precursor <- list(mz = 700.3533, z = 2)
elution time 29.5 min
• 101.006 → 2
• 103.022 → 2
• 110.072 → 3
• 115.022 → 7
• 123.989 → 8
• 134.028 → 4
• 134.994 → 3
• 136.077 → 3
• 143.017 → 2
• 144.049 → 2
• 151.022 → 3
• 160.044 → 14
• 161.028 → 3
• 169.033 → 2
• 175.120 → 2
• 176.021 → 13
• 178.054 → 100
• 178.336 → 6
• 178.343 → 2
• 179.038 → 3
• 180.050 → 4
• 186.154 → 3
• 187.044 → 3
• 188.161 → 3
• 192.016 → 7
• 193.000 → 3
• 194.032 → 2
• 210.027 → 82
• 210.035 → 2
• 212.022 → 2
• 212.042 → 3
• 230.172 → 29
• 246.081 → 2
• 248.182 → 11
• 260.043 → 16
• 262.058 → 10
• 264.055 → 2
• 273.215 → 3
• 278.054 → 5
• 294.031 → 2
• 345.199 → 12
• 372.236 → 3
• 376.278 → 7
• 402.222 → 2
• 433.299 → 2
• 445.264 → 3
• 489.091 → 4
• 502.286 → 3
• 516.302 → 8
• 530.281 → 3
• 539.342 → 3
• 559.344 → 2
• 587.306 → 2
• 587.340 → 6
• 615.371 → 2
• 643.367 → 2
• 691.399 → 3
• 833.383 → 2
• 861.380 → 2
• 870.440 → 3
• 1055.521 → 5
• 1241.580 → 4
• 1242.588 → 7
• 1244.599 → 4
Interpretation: (tmt)-N(deam)GQGNC(cam)YK(tmt) 80%
Identified fragments: imm(Y) at 136.077; intact tag at 230.172; b1 at 345.199; y1 at 376.278; b2 at 402.222; a3 at 502.286; b3 at 530.281; y2 at 539.342; b4 at 587.306; a6 at 833.383; b6 at 861.380; y5 at 870.440; y7 at 1055.521

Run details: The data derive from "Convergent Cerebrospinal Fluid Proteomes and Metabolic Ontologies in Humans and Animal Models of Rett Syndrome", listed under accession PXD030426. The study covers Homo sapiens and Rattus norvegicus. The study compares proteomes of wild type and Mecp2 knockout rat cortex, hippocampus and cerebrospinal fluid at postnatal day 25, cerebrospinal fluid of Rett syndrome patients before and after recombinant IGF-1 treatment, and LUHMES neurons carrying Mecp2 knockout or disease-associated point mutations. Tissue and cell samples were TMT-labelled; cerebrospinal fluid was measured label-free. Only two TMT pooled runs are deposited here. Peptides were generated by digestion with trypsin. Spectra from Orbitrap Fusion Lumos, fragmentation method HCD.